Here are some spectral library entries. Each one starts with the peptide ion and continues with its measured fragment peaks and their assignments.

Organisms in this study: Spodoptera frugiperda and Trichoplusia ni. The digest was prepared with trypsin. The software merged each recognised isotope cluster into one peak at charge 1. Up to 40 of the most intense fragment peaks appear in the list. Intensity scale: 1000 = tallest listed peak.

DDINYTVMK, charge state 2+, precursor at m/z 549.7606
129.102 : 267 <y1-H2O>
130.086 : 107 <y1-NH3>
136.076 : 68 <imm Y>
147.113 : 404 <y1>
159.091 : 84
178.211 : 317
185.056 : 213
190.119 : 96
201.125 : 86
203.067 : 250 <a2>
215.137 : 58
231.061 : 302 <b2>
233.165 : 257
237.123 : 72
246.182 : 251
261.160 : 445
265.120 : 95
272.160 : 340
278.119 : 70
278.153 : 312 <y2>
289.187 : 528
298.141 : 95
313.530 : 63
361.151 : 175
377.220 : 65 <y3>
431.180 : 62
460.225 : 65
478.270 : 74 <y4>
501.758 : 107
506.337 : 297
531.264 : 174
532.248 : 295
641.332 : 345 <y5>
738.349 : 100 <y6-NH3>
755.377 : 1000 <y6>
773.838 : 74
781.368 : 85
840.392 : 75
868.459 : 252 <y7>
1002.508 : 260
How sure: 99%

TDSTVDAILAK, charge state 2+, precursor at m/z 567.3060
120.081 : 38
129.066 : 139
129.102 : 119 <y1-H2O>
136.075 : 30
145.097 : 69
147.113 : 144 <y1>
161.092 : 34
171.076 : 436
183.149 : 54
189.087 : 482 <a2>
194.227 : 36
215.102 : 35 <VD internal>
217.082 : 791 <b2>
218.150 : 148 <y2>
286.103 : 150 <b3-H2O>
300.157 : 55 <DAI internal>
304.114 : 141 <b3>
322.233 : 38
331.233 : 222 <y3>
341.146 : 48
369.140 : 60
413.240 : 49 <DAIL internal>
438.201 : 43
444.320 : 62 <y4>
456.209 : 41
474.223 : 63
483.272 : 61
515.361 : 213 <y5>
587.301 : 69
630.383 : 629 <y6>
643.384 : 49
729.453 : 559 <y7>
830.500 : 288 <y8>
881.506 : 38
917.531 : 1000 <y9>
1032.557 : 171 <y10>
1084.379 : 43
How sure: 99%

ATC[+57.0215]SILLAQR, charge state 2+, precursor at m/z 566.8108
120.081 : 86
129.102 : 214
133.043 : 237 <imm C(cam)>
145.097 : 102 <a2>
147.113 : 67
149.648 : 45
157.134 : 53
163.110 : 50
173.091 : 82 <b2>
175.119 : 214 <y1>
193.097 : 114
235.188 : 55
244.167 : 72
262.087 : 58 <TC[+57.0215] internal>
272.174 : 62
280.112 : 61
286.106 : 71
303.178 : 77 <y2>
315.112 : 110 <b3-H2O>
329.148 : 71
343.143 : 96 <C[+57.0215]SI-H2O internal>
361.155 : 88 <C[+57.0215]SI internal>
374.216 : 323 <y3>
456.255 : 77
487.297 : 543 <y4>
555.327 : 93
600.385 : 908 <y5>
677.362 : 70
678.344 : 174
684.370 : 75
713.477 : 125 <y6>
714.467 : 125
794.412 : 87
800.501 : 1000 <y7>
825.400 : 65
831.434 : 257
912.455 : 82
946.451 : 71
953.567 : 64
960.522 : 415 <y8>
How sure: 99%

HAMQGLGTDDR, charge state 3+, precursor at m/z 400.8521
129.102 : 158
130.086 : 30
139.256 : 14
141.316 : 12
147.113 : 53
147.424 : 21
150.554 : 13
156.814 : 11
175.120 : 100 <y1>
178.233 : 66
181.108 : 26 <a2>
209.104 : 134 <b2>
229.558 : 17
273.118 : 70 <y2-NH3>
290.146 : 169 <y2>
310.153 : 26
322.130 : 20 <b3-H2O>
340.145 : 25 <b3>
350.927 : 16
357.171 : 57
402.965 : 24
405.177 : 54 <y3>
418.995 : 1000
459.258 : 53
508.195 : 22 <b5-NH3>
525.226 : 81 <b5>
543.756 : 16
545.230 : 47 <y5-H2O>
563.242 : 178 <y5>
572.343 : 55
602.700 : 15
615.331 : 28
616.330 : 28
775.375 : 19
776.387 : 56
How sure: 99%

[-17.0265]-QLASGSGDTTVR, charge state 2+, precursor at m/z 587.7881
131.082 : 101 <AS-CO internal>
147.113 : 62
159.077 : 118 <AS internal>
175.119 : 277 <y1>
178.236 : 277
197.129 : 114 <a2>
268.166 : 125 <a3>
296.162 : 137 <b3>
319.766 : 72
339.384 : 76
350.179 : 78
375.235 : 148 <y3>
387.694 : 105 <y8-H2O^2>
422.203 : 109 <b5-H2O>
471.629 : 87
473.283 : 111
476.282 : 319 <y4>
591.311 : 126 <y5>
648.337 : 600 <y6>
735.361 : 533 <y7>
774.371 : 87 <y8-H2O>
792.387 : 1000 <y8>
861.405 : 118 <y9-H2O>
879.416 : 310 <y9>
How sure: 99%